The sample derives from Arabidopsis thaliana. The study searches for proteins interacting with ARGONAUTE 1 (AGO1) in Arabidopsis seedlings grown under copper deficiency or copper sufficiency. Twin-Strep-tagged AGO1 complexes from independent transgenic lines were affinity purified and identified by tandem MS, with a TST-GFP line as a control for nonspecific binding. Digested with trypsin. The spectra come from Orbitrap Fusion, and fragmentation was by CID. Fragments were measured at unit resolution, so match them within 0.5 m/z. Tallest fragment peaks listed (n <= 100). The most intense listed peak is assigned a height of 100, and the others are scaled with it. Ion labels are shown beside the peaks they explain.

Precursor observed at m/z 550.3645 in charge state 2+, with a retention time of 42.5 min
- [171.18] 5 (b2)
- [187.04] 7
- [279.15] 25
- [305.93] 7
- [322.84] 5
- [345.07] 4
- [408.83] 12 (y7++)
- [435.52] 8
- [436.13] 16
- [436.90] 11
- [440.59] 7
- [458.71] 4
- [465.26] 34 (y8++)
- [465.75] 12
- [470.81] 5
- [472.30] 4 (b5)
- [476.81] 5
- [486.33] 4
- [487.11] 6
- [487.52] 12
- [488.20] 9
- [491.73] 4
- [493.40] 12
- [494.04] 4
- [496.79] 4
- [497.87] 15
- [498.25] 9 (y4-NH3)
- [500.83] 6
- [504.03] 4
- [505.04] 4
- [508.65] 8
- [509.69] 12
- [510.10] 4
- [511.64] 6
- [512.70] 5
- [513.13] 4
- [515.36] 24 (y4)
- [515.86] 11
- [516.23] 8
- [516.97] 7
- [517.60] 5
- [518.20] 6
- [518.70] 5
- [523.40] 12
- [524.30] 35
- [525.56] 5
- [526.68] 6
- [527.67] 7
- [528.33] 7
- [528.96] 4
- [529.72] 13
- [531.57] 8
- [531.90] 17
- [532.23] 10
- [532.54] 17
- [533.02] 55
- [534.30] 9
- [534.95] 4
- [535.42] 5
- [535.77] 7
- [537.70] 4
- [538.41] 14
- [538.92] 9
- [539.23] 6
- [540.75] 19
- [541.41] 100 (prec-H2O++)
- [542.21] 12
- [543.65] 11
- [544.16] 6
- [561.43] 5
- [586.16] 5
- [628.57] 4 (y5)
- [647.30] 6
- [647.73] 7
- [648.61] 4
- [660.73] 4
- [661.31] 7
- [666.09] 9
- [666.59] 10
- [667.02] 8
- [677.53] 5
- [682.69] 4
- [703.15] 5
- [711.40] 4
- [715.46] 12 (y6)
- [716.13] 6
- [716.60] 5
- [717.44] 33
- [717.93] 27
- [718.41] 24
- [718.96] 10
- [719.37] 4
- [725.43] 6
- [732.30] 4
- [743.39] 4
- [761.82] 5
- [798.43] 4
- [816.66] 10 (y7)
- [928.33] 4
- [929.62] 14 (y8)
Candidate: AVLTSIVLKR, 0.98
Mods: none
Calculated monoisotopic mass: 1098.7125 Da
Mass error: +1.8 ppm
Bond coverage: 5 of 9